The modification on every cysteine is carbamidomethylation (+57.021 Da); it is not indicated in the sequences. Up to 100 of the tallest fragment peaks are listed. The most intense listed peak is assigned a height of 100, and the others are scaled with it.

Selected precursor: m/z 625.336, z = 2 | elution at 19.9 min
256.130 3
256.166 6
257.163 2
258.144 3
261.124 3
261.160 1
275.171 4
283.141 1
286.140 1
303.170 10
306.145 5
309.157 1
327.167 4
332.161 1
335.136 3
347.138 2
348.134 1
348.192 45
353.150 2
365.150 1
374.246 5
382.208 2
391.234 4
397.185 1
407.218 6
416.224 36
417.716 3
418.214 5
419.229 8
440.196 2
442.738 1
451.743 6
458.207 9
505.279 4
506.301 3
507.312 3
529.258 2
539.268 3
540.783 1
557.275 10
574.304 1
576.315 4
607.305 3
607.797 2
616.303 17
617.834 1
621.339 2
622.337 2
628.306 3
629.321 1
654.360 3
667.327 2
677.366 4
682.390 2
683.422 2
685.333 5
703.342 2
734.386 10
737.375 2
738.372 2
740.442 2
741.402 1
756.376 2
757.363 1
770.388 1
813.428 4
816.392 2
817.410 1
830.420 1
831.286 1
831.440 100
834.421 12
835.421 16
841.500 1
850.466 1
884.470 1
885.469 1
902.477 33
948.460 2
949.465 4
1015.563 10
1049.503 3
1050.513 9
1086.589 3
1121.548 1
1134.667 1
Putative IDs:
* YAIAPGTAMVQK - 99%
Mods: none; Formula: C56H92N14O16S; Share of listed intensity explained: 64%; Bond coverage: 9 of 11; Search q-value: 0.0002; Organism: Myxococcus xanthus; Peptide ends: one end was not made by the enzyme; Residues whose order the peaks leave open: M9-V10, Q11-K12
Assignments: y_2 = 275.171 | y_4 = 505.279 | y_5 = 576.315 | y_6 = 677.366 | y_7 = 734.386 | y_8 = 831.440 | y_8++ = 416.224 | y_9 = 902.477 | y_9++ = 451.743 | y_10 = 1015.563 | y_11 = 1086.589 | b_3 = 348.192 | b_4 = 419.229 | y_2-H2O = 257.163 | y_2-NH3 = 258.144 | y_8-H2O = 813.428 | y_8-H2O++ = 407.218 | y_9-H2O = 884.470 | y_9-H2O++ = 442.738 | a_4 = 391.234 | internal PGT = 256.130 | internal AIA = 256.166 | internal APGT = 327.167 | internal PGTAM = 458.207 | internal PGTAMV = 557.275 | y_9-H2O 13C = 885.469

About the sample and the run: In terms of species, the sample is from Myxococcus xanthus DK 1622. Experimental condition: strain: DK1622 background; material: cells. The digesting enzyme was trypsin. The instrument was Orbitrap Exploris 480, and the fragmentation method was HCD.